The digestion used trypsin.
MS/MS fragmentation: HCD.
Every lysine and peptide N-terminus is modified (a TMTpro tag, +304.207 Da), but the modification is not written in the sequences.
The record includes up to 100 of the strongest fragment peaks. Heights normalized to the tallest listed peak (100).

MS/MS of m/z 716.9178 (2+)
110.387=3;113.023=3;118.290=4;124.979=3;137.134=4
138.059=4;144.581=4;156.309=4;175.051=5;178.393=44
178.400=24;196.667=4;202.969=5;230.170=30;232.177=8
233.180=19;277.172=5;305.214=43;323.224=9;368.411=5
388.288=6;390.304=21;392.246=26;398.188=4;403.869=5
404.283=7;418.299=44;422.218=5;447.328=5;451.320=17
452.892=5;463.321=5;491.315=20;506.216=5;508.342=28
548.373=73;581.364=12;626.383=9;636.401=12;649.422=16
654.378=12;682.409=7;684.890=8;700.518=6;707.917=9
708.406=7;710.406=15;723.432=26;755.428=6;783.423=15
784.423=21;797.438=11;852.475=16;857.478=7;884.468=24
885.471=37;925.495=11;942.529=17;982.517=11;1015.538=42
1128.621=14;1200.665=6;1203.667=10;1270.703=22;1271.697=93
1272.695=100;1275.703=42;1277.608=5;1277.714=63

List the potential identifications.
  IYESQGK: 99%

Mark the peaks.
451.320 is y1 +K | 508.342 is y2 +G | 636.401 is y3 +Q | 723.432 is y4 +S | 852.475 is y5 +E | 1015.538 is y6 +Y | 418.299 is b1 +I | 581.364 is b2 +Y | 710.406 is b3 +E | 797.438 is b4 +S | 925.495 is b5 +Q | 982.517 is b6 +G | 491.315 is y2-NH3 | 390.304 is a1 | 682.409 is a3 | 707.917 is prec-H2O++ | 708.406 is prec-NH3++ | 305.214 is intact tag
Apparently also in the isolation window: SVYETPK, 2+, precursor 716.42. Ions: 548.373 is y2 | 649.422 is y3 | 654.378 is b3 | 783.423 is b4 | 884.468 is b5